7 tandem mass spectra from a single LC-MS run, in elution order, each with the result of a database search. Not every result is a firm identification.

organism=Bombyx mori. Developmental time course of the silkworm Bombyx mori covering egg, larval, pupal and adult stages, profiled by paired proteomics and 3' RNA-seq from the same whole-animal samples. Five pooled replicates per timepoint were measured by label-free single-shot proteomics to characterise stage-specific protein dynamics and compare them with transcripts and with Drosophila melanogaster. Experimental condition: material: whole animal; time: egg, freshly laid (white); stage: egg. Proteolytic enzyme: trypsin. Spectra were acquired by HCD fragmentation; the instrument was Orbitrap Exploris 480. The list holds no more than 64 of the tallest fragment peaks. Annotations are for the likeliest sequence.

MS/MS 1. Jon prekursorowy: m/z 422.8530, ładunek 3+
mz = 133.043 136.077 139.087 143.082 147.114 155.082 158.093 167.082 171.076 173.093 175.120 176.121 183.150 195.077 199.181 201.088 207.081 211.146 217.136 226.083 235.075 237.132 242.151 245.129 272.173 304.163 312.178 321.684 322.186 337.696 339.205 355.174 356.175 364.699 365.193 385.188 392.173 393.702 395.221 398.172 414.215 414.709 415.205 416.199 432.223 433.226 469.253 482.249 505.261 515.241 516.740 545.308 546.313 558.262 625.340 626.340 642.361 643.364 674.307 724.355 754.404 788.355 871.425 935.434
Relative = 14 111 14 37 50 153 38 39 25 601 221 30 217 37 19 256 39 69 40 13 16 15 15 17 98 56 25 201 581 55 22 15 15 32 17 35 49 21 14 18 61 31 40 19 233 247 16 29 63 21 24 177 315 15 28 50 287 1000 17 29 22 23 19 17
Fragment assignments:
  175.120 y1+ +R
  312.178 y2+ +H
  674.307 y5+ +QSM[+15.9949]
  788.355 y6+ +N
  516.740 y8++ +PF
  235.075 b2+ +M[+15.9949]S
  158.093 y1-NH3+
  482.249 y4-CH4SO+
  724.355 y6-CH4SO+
  871.425 y7-CH4SO+
  171.076 b2-CH4SO+
  207.081 a2+
  176.121 y1+ 13C
Likeliest peptide: M[+15.9949]SPFNQSM[+15.9949]HR [fairly confident, 90%]
Modifications: oxidation on M1 and oxidation on M8; Explained intensity: 9%; Protein: SHSP domain-containing protein (101736652, A0A8R1WFA8); Location: 30-39; Order not shown by the fragments: M1-S2, P3-F4, Q6-M8

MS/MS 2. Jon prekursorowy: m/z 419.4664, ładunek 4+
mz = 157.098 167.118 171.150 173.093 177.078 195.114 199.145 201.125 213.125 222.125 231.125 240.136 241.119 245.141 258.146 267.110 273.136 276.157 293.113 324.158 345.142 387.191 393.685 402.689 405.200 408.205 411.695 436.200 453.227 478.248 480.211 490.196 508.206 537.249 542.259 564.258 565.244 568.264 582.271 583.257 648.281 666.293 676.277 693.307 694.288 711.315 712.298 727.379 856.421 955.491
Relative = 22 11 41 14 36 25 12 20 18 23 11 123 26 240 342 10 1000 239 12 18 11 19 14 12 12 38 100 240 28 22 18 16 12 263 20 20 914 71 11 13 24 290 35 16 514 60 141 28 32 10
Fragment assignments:
  276.157 y2+ +EK
  405.200 y3+ +E
  542.259 y4+ +H
  727.379 y6+ +GK
  856.421 y7+ +E
  955.491 y8+ +V
  478.248 y8++
  173.093 b2+ +TA
  345.142 b4+ +DG
  508.206 b5+ +Y
  258.146 y2-H2O+
  387.191 y3-H2O+
  490.196 b5-H2O+
  480.211 a5+
Likeliest peptide: TADGYIVVEGKHEEK [fairly confident, 90%]
Modifications: none; Explained intensity: 15%; Order not shown by the fragments: T1-A2, D3-G4, I6-V7, G10-K11, E14-K15

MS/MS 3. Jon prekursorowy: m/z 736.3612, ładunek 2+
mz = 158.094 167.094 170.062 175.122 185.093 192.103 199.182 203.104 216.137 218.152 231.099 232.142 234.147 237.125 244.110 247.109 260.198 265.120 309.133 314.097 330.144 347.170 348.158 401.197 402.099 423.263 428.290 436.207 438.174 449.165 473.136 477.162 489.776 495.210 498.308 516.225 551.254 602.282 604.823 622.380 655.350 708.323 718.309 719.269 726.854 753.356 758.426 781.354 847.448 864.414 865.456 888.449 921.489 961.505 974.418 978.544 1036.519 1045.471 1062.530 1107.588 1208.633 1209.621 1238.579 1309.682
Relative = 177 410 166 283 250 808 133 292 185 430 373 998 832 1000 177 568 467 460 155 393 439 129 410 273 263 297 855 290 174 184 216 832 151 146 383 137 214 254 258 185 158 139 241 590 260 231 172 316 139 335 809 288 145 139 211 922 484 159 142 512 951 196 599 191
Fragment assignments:
  234.147 y2+ +SK
  436.207 y4+ +SD
  974.418 y8+
  498.308 b4+
  758.426 b6+ +PY
  921.489 b7+ +Y
  1036.519 b8+ +D
  1238.579 b10+ +SD
  216.137 y2-H2O+
  199.182 a2+
Likeliest peptide: IIRDPYYDSDSK [fairly confident, 90%]
Modifications: none; Explained intensity: 15%; Protein: Low molecular weight phosphotyrosine protein phosphatase (692857, Q2F633); Location: 124-135; Order not shown by the fragments: I1-D4, P5-Y6, S9-D10, S11-K12

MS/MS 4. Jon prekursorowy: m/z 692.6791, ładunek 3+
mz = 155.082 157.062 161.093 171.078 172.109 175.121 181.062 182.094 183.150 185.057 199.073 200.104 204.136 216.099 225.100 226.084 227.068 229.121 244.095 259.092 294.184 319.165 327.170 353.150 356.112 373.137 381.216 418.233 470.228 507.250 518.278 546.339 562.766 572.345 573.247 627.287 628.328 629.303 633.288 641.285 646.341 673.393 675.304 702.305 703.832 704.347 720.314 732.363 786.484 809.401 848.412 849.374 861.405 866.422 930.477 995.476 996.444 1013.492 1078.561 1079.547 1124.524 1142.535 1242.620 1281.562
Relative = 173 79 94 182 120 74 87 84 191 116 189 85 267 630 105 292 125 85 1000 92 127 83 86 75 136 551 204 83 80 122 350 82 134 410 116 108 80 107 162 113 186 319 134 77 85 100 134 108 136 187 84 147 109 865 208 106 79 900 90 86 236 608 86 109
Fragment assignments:
  572.345 y5+
  673.393 y6+ +T
  786.484 y7+ +L
  633.288 b6+
  732.363 b7+ +V
  861.405 b8+ +E
Likeliest peptide: YPSGVEVEEGNELTPTQVK [fairly confident, 90%]
Modifications: none; Explained intensity: 10%; Protein: OV-16 antigen (A0A8R2AGK3); Location: 56-74; Order not shown by the fragments: Y1-E6, E9-E12, P15-K19

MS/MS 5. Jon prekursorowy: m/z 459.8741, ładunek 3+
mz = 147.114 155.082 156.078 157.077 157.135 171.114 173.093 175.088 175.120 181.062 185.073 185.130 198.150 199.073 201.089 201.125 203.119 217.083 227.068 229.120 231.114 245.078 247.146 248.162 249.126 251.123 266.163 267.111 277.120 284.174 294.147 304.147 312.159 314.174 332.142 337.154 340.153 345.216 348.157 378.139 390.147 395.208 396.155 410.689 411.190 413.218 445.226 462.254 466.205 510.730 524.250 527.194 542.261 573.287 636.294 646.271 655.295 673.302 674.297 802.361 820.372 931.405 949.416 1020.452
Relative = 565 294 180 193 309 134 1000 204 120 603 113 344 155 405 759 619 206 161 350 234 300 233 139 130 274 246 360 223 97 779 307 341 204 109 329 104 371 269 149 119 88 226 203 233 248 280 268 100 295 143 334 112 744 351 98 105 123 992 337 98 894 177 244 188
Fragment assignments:
  147.114 y1+ +K
  284.174 y2+ +H
  413.218 y3+ +E
  542.261 y4+ +E
  673.302 y5+ +M
  337.154 y5++
  820.372 y6+ +F
  410.689 y6++
  949.416 y7+ +E
  1020.452 y8+ +A
  510.730 y8++
  245.078 b2+ +ED
  266.163 y2-H2O+
  395.208 y3-H2O+
  524.250 y4-H2O+
  655.295 y5-H2O+
  802.361 y6-H2O+
  931.405 y7-H2O+
  466.205 y7-H2O++
  227.068 b2-H2O+
  340.153 b3-H2O+
  411.190 b4-H2O+
  217.083 a2+
  157.135 internal LA-CO
  173.093 internal AE-CO
  185.130 internal LA
  201.089 internal AE
  201.125 internal DL-CO
  229.120 internal DL
  249.126 internal EF-CO
  267.111 internal EH
  277.120 internal EF
  314.174 internal LAE
  348.157 internal AEF
  396.155 internal EEH
  527.194 internal MEEH
Likeliest peptide: EDLAEFMEEHK [confident, 99%]
Modifications: none; Explained intensity: 66%; Order not shown by the fragments: E1-D2

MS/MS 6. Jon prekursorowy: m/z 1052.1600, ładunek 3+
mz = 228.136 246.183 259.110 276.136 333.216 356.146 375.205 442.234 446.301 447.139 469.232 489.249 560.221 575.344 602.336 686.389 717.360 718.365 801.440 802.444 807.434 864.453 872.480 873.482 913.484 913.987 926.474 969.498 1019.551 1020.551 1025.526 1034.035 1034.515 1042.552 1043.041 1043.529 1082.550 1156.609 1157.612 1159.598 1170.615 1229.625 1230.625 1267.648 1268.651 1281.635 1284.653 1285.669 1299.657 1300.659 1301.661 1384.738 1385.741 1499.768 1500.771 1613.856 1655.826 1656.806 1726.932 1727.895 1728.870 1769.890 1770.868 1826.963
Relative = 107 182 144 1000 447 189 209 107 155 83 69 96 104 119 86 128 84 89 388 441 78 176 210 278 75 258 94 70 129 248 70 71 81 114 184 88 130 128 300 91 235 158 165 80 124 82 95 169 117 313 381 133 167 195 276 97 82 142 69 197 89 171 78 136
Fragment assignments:
  926.474 y7+
  1170.615 y9+ +PF
  1769.890 y14+
  560.221 b5+
  1281.635 y10-NH3+
Likeliest peptide: ITDDDLTM[+15.9949]YWDDVKEQPFLQYHTHK [tentative, 60%]

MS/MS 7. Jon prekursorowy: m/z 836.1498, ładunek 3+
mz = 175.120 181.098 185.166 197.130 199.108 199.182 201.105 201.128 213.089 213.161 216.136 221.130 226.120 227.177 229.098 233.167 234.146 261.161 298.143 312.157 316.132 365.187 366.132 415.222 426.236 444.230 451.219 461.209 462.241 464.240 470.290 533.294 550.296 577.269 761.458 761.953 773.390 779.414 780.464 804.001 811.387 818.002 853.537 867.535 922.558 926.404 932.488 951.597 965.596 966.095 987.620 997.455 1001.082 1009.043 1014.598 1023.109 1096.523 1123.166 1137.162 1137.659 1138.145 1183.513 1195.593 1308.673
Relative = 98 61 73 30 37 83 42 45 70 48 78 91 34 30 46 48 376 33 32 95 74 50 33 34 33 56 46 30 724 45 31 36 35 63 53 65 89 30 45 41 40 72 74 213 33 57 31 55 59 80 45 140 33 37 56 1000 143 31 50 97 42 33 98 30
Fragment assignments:
  234.146 y2+ +SK
  365.187 y3+ +M
  462.241 y4+ +P
  577.269 y5+ +D
  773.390 y7+ +PV
  470.290 b8++
  761.458 b13++
  818.002 b14++ +I
  867.535 b15++ +V
  965.596 b17++ +PV
  1023.109 b18++ +D
  1137.162 b20++ +PM
  216.136 y2-H2O+
  444.230 y4-H2O+
  922.558 b8-NH3+
  1014.598 b18-NH3++
  185.166 internal IV-CO
  197.130 internal VP
  199.182 internal LI-CO
  213.089 internal DP
  213.161 internal IV
  227.177 internal LI
  233.167 internal FI-CO
  261.161 internal FI
  312.157 internal PVD
  761.953 b13++ 13C
  966.095 b17++ 13C
  1137.659 b20++ 13C
Likeliest peptide: RETGLIIRPPFIQIVPVDPMSK [fairly confident, 90%]
Modifications: none; Explained intensity: 67%; Order not shown by the fragments: R1-R8, P9-Q13, P16-V17, S21-K22